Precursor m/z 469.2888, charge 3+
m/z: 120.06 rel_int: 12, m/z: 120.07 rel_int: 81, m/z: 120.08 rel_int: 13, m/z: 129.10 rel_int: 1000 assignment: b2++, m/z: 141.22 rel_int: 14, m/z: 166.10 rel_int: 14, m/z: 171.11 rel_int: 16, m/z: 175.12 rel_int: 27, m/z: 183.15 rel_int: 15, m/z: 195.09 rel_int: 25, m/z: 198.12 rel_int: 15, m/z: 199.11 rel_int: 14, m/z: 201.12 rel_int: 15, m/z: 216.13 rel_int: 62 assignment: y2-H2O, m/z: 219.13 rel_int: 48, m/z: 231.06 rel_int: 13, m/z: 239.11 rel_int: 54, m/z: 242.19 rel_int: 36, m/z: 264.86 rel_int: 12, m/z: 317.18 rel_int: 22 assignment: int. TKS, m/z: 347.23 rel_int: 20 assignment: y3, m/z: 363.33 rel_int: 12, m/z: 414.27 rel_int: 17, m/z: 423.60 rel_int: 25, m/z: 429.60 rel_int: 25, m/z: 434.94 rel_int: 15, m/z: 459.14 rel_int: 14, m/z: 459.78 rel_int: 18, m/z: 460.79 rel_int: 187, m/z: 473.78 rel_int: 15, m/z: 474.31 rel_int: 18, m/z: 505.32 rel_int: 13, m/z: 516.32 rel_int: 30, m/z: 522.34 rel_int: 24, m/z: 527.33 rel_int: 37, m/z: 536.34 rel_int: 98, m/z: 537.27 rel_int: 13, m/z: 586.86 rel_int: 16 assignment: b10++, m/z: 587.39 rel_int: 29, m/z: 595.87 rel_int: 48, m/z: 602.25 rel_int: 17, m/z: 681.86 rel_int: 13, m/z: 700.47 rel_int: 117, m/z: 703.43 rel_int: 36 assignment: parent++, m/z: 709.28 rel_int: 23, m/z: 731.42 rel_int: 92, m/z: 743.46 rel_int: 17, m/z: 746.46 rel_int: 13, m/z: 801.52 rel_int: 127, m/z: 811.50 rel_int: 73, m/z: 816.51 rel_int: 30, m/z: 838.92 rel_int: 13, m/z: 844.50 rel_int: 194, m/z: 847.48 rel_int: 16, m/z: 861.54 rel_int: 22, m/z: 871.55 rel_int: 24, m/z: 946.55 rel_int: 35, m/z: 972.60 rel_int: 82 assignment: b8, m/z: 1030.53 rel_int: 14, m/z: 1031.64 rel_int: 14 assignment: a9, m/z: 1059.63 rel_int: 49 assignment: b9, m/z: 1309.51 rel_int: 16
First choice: KKRTKSKDSLSK
Conf.: tentative, 45%

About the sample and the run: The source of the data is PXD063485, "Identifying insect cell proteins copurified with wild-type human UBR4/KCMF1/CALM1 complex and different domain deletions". Sample from Trichoplusia ni. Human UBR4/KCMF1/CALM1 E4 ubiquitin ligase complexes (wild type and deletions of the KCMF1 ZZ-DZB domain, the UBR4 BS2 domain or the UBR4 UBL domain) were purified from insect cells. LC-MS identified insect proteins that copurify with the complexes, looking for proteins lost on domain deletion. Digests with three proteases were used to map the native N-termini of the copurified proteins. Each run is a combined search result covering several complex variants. Experimental condition: strain: High Five cells; material: purified recombinant human UBR4/KCMF1/CALM1 complex with copurified insect proteins; extract: HisTrap affinity and size-exclusion purification. Peptides were produced with Asp-N as the protease. Acquired on Orbitrap Exploris 480 with HCD.